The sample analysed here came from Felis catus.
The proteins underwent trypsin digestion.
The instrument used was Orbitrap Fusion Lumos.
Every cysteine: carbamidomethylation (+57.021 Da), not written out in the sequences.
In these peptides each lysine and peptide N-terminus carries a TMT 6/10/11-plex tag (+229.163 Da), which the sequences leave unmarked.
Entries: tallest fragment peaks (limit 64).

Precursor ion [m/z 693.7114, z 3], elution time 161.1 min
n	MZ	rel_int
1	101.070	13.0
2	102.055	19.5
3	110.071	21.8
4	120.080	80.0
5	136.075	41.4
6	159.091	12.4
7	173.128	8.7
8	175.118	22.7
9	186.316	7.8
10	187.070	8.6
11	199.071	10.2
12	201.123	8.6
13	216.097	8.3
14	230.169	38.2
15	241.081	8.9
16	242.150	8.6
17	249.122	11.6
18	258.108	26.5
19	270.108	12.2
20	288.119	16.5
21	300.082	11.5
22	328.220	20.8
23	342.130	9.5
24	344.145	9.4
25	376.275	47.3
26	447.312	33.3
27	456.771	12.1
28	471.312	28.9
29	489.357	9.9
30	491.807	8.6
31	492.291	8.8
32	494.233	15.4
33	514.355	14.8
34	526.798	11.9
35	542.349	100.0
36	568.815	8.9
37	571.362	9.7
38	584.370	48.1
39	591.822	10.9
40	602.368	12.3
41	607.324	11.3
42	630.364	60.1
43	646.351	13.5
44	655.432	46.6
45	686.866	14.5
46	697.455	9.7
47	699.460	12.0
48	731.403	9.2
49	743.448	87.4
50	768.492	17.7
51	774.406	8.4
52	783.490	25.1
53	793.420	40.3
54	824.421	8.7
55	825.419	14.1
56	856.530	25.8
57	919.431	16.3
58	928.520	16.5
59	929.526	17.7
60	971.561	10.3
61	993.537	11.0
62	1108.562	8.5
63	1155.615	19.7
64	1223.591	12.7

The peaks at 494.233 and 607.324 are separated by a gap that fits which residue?
Taking the difference yields 113.091, in agreement with leucine or isoleucine (L/I), residue mass 113.084.

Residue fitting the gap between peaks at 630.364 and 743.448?
The distance between the peaks is 113.084, which fits the residue mass of leucine or isoleucine (L/I), 113.084.

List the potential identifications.
ETGLLLDDSLVSLFGN(+0.98)R (95%)

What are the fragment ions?
102.06 [immonium E]; 120.08 [immonium F]; 175.12 [y1]; 230.17 [whole tag]; 344.15 [int(LDD)]; 494.23 [y4]; 602.37 [a4]; 607.32 [y5]; 630.36 [b4]; 743.45 [b5]; 793.42 [y7]; 856.53 [b6]; 971.56 [b7]; 993.54 [y9]; 1108.56 [y10]; 1155.62 [b9-H2O]; 1223.59 [y11]

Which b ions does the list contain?
b4, b5, b6 and b7.